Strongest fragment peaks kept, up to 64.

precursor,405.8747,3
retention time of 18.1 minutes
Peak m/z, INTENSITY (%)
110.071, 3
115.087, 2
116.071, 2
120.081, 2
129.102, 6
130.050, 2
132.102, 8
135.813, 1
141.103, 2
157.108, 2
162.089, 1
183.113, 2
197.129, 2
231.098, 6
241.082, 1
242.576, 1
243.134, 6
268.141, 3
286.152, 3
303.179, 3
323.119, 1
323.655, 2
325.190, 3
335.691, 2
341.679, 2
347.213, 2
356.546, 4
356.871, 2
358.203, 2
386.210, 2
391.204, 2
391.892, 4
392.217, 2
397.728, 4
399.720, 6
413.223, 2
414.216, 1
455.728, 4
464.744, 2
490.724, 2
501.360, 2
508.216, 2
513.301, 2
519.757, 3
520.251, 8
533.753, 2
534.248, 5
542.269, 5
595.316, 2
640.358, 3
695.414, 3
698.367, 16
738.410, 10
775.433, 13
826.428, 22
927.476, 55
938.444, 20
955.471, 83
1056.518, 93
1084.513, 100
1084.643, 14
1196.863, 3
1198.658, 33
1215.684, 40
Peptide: REQQRQEEL
Confidence: secure
Other possibilities: none
Modifications: none
Elemental formula: C48H82N18O19
Theoretical neutral mass: 1214.6004 Da
Intensity explained: 65%
Protein: Histone deacetylase 5 (HDAC5, Q9UQL6)
Residues: 147-155
Species: Homo sapiens
Neutral mass: 1214.602 Da
Stretches of unproven order: R1-E2
Fragment assignments: 132.102 = y1, 243.134 = y2-H2O, 268.141 = b2-H2O, 286.152 = b2, 413.223 = internal-QQR, 533.753 = b8-H2O++, 534.248 = b8-NH3++, 542.269 = b4, 698.367 = b5, 826.428 = b6, 927.476 = a7, 938.444 = b7-NH3, 955.471 = b7, 1056.518 = a8, 1084.513 = b8

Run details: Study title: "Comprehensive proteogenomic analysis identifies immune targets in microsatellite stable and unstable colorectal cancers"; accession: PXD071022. Species sampled: Homo sapiens. Sample conditions: material: primary tumor tissue (colon); clinical group: colorectal adenocarcinoma; extract: HLA class I peptides (W6/32 immunoprecipitation). Which protease was used? None; the peptides were measured undigested. Mass spectrometer: Orbitrap Ascend.